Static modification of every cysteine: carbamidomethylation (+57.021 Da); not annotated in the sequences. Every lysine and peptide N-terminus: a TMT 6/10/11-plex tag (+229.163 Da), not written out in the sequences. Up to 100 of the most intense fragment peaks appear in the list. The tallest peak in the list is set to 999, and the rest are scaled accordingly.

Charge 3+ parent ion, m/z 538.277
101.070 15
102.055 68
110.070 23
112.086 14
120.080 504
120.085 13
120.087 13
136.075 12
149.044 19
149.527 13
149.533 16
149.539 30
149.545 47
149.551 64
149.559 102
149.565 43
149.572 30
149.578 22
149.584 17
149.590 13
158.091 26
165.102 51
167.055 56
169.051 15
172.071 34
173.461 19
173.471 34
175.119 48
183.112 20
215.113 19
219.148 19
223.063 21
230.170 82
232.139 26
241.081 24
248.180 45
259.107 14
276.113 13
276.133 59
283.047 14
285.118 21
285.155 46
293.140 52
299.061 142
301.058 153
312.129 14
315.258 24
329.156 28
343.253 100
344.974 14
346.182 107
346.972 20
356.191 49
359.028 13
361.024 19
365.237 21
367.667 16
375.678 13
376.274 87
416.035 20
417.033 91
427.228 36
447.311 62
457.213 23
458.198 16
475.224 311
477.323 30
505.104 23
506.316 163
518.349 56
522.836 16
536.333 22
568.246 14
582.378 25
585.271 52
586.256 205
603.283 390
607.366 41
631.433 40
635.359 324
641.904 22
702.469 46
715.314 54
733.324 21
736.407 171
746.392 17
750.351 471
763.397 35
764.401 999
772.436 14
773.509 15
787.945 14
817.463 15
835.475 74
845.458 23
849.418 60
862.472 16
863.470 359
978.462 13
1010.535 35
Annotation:
- y1, 175.119
- y2, 232.139
- y3, 346.182
- y4, 475.224
- y5, 603.283
- y6, 750.351
- y6++, 375.678
- y7, 849.418
- y8, 978.462
- b1, 343.253
- b2, 506.316
- b3, 635.359
- b4, 764.401
- b5, 863.470
- b6, 1010.535
- y1-NH3, 158.091
- y2-NH3, 215.113
- y3-NH3, 329.156
- y4-H2O, 457.213
- y4-NH3, 458.198
- y5-H2O, 585.271
- y5-NH3, 586.256
- y5-H2O++, 293.140
- y6-NH3, 733.324
- b4-H2O, 746.392
- b5-H2O, 845.458
- a1, 315.258
- a3, 607.366
- a4, 736.407
- a5, 835.475
- int. NG, 172.071
- int. FQ, 276.133
- imm Q, 101.070
- imm E, 102.055
- imm R-NH3, 112.086
- imm F, 120.080
- imm Y, 136.075
- intact tag, 230.170
What it could be:
1. LYEEVFQENGR (prob. 0.99)
PTMs: only the fixed ones | Formula: C69[13C]4H110N17[15N]O23 | Matched intensity: 71% | Protein's organism: Chaetomium thermophilum

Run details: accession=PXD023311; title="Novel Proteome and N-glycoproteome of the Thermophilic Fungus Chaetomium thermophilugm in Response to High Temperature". Origin (species): Thermochaetoides thermophila. Conditions of this sample: strain: CGMCC 3.17990; material: mycelium; medium: CCM medium; time: 3 days growth; temperature: 30, 50 and 55 °C mixed in one TMT set; fraction: 8. Digestion was done with trypsin. Instrument: Q Exactive Plus; fragmentation: HCD.